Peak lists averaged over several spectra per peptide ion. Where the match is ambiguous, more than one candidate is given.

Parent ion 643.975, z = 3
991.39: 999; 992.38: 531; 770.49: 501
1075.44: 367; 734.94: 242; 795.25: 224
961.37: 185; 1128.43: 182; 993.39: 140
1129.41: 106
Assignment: ATAM(+15.99)ALVQHPVVNC(+57.02)SC(+57.02)R
Posterior probability: 0.90
Chemical formula: C78H132N26O25S3
Calculated mass: 1928.9019 Da
Backbone bonds with an ion: 5 of 16
Peak annotations:
mz,ion
734.94,y12^2
770.49,y13^2
795.25,y6
991.39,y8
992.38,y8 M+1
1128.43,y9
1129.41,y9 M+1

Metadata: Taxonomy: Zea mays. Fragmented by HCD. The fragment scans are low resolution (about ±0.5 m/z).